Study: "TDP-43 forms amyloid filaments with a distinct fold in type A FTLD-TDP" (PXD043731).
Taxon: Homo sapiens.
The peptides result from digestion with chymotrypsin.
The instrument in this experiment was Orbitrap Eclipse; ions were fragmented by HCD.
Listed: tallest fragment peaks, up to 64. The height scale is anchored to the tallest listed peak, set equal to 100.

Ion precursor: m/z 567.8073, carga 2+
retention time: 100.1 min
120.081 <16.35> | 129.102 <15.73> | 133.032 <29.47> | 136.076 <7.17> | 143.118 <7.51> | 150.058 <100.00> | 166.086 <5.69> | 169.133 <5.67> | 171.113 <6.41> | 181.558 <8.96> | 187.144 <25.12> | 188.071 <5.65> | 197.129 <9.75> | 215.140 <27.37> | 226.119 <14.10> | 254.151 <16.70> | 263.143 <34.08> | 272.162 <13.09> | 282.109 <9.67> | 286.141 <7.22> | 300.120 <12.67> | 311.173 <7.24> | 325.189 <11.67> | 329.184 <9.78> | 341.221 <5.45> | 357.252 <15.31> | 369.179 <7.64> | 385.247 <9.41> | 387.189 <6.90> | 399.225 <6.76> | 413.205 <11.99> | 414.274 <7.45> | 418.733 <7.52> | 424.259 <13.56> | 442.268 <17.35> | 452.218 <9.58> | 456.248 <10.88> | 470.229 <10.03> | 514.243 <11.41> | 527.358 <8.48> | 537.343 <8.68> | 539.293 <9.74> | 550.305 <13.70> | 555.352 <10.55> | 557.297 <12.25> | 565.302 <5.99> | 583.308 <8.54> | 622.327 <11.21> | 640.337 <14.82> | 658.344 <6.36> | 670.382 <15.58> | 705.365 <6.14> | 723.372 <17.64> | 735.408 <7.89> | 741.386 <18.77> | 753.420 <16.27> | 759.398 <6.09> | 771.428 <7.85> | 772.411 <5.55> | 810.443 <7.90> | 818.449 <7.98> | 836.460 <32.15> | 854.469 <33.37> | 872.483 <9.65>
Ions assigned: 150.058 y1; 263.143 y2; 215.140 b2; 272.162 b3; 385.247 b4; 442.268 b5; 555.352 b6; 670.382 b7; 771.428 b8; 872.483 b9; 197.129 b2-H2O; 254.151 b3-H2O; 424.259 b5-H2O; 537.343 b6-H2O; 753.420 b8-H2O; 854.469 b9-H2O; 187.144 a2; 357.252 a4; 414.274 a5; 527.358 a6; 143.118 internal GI-CO; 171.113 internal GI; 286.141 internal GLD; 329.184 internal TGIG; 341.221 internal GIGL; 387.189 internal GLDT; 399.225 internal IGLD
Rank 1: LTGIGLDTTIM (0.99)
Calculated monoisotopic mass: 1133.6002 Da
Bond coverage: 9 of 10
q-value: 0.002
From protein: Thioredoxin reductase 2, mitochondrial (TXNRD2, Q9NNW7)
Organism: Homo sapiens
Neutral mass: 1133.600 Da
Cleavage: one end was not made by the enzyme
Order taken from the database: L1-T2